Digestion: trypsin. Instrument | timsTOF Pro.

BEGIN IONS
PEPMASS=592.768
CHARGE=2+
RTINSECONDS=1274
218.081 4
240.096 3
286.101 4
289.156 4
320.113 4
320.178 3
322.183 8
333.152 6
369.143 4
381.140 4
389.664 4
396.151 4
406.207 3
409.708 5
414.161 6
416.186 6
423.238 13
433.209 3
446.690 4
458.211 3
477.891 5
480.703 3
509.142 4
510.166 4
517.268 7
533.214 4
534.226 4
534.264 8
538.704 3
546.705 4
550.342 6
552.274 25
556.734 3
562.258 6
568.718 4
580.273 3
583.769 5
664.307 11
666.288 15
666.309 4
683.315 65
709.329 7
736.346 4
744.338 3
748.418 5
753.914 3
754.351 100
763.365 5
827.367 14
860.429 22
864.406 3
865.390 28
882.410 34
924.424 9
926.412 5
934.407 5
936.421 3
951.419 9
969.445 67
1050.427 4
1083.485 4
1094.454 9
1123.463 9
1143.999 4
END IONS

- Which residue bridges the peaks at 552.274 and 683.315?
  The residue matching the gap of 131.041 is methionine (M), residue mass 131.040.

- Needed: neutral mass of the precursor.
  The neutral mass is 1183.521 Da, from (m/z − 1.00728) × 2.

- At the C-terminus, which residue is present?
  Arginine, written R.

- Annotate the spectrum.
  286.101: b3-17 | 322.183: y2 | 333.152: y5-18^2 | 406.207: y3-17 | 414.161: b4-17 | 423.238: y3 | 534.264: y4-18 | 552.274: y4 | 583.769: parent-18^2 | 666.288: y5-17 | 683.315: y5 | 736.346: y6-18 | 754.351: y6 | 864.406: y7-18 | 865.390: y7-17 | 882.410: y7 | 951.419: y8-18 | 969.445: y8 | 1083.485: y9

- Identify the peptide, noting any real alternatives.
  TNSQAMETFR (high)

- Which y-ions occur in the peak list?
  y2, y3, y4, y5, y6, y7, y8 and y9.

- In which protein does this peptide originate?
  Inter-alpha-trypsin inhibitor heavy chain H2-like isoform X1 (LOC113048235, A0A6P6K1H3, Carassius auratus), residues 151 to 160 (shared; other genes: 21).

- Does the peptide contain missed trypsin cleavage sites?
  Zero missed sites.